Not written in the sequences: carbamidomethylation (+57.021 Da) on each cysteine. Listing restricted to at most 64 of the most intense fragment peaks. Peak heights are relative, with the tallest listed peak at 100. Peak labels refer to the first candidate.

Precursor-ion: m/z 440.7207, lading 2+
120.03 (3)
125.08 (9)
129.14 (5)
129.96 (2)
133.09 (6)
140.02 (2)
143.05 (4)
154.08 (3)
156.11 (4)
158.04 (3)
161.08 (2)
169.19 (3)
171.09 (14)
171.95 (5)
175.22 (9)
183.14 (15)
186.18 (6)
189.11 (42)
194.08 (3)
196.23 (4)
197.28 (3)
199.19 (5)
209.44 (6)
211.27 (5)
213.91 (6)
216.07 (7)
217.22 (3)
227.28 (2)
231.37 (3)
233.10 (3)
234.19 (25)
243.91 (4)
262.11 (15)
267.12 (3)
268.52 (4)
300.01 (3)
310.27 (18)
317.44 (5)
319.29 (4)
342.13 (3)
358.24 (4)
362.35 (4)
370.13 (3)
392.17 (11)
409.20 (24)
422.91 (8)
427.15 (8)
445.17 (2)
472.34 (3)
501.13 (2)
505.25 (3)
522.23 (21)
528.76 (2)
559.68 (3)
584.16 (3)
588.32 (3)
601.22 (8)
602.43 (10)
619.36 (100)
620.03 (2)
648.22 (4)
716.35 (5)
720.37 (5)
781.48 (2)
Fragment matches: 175.22 is y1 +R, 409.20 is y3 +FS, 522.23 is y4 +L, 619.36 is y5 +P, 310.27 is y5++, 720.37 is y6 +T, 472.34 is b4, 158.04 is y1-NH3, 392.17 is y3-NH3, 505.25 is y4-NH3, 133.09 is a1, 234.19 is a2, 262.11 is b2 or y2, 120.03 is Imm-F
Assignment: CTPLFSR
Estimated confidence: 99%
Modified residues: only the fixed ones | Mass error: -0.5 ppm | Intensity explained: 48% | Bond coverage: 5 of 6 | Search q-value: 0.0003

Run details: Cell lysates digested, fractionated, analysed by LC-MS/MS on an Orbitrap Fusion Lumos. Cleavage enzyme: trypsin. Instrument: Orbitrap Fusion Lumos. MS2 resolution: low (0.5 m/z tolerance).